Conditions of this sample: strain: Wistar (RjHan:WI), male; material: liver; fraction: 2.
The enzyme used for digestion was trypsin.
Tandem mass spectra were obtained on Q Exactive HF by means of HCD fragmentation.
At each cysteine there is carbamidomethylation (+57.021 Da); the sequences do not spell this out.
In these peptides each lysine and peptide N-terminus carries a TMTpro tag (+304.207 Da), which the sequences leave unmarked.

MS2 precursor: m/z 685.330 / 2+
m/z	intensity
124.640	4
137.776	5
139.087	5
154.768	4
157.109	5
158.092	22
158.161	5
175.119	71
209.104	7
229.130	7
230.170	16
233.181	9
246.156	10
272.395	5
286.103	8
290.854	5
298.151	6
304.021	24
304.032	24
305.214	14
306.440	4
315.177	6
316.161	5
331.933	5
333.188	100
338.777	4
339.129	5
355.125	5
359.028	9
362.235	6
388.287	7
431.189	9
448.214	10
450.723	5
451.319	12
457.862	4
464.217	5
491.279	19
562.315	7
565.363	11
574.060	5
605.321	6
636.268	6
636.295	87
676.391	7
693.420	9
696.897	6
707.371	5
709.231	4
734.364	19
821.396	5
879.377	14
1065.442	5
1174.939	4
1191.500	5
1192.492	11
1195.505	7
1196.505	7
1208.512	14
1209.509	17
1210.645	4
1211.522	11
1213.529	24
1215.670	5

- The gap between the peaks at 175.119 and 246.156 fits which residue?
  A residue mass of 71.037, that of alanine (A), matches the observed gap of 71.037.

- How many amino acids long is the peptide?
  It contains 11 residues.

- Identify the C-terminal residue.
  Arginine, symbol R.

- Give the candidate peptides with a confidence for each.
  #1 GEAGDSTDSAR (0.99)

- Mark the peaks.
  {"175.119": "y1 +R", "246.156": "y2 +A", "333.188": "y3 +S", "448.214": "y4 +D", "636.295": "y6 +ST", "879.377": "y9 +AGD", "362.235": "b1 +G", "491.279": "b2 +E", "562.315": "b3 +A", "734.364": "b5 +GD", "821.396": "b6 +S", "157.109": "y1-H2O", "158.092": "y1-NH3", "229.130": "y2-NH3", "315.177": "y3-H2O", "316.161": "y3-NH3", "431.189": "y4-NH3", "305.214": "whole tag"}

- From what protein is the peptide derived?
  Epiplakin 1 (Eppk1, A0A8I6AHY5), residues 2610 to 2620.